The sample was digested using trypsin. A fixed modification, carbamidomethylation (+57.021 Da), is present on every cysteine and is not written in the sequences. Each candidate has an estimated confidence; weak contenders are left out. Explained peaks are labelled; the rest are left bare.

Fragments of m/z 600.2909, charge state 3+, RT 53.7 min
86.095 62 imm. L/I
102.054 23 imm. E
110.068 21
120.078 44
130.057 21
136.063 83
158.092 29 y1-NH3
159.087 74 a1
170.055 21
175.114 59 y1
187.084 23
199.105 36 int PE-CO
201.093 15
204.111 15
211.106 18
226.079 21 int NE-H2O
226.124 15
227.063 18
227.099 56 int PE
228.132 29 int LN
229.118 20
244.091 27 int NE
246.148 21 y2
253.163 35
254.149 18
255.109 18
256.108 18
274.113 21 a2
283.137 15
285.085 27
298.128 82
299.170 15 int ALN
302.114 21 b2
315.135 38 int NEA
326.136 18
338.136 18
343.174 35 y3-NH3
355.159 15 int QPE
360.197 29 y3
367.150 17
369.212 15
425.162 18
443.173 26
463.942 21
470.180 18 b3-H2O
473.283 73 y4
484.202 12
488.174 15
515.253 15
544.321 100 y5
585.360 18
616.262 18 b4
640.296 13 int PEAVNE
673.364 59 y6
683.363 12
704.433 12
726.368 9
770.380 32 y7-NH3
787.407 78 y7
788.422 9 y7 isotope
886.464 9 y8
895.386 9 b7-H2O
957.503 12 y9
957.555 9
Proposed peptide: WDWQPEAVNEALNAR
Confidence in the match: 99%
Could also be: none close
Formula: C80H115N23O25
Error: +4.1 ppm
Share of listed intensity explained: 58%
Bonds covered: 11 of 14
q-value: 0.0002
Precursor neutral mass: 1797.851 Da